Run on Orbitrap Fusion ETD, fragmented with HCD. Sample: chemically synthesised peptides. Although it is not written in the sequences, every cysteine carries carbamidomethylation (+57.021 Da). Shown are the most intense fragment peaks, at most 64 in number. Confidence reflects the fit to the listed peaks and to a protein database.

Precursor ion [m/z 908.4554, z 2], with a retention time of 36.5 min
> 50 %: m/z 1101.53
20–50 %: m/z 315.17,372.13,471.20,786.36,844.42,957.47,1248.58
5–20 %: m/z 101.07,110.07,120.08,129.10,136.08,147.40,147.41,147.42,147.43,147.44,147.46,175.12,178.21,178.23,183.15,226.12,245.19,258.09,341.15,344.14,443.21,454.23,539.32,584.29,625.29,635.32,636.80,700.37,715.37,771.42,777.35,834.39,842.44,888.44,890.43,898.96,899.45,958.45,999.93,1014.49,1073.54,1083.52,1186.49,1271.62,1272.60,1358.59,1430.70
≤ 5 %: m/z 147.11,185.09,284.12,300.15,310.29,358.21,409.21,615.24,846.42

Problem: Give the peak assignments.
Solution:
  245.19 y2
  715.37 y6
  636.80 y12++
  1430.70 y14
  700.37 b7
  771.42 b8
  842.44 b9
  957.47 b10
  1014.49 b11
  1101.53 b12
  1358.59 b14
  786.36 b16++
  1083.52 b12-H2O
  777.35 b16-H2O++
  834.39 b17-NH3++
  1073.54 a12
  899.45 precursor-H2O++
  372.13 internal PCN
  471.20 internal PCNV
  584.29 internal PCNVL
  101.07 immonium Q

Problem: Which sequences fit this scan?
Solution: GSQLSARAADGSPCNVLL (confident, 99%)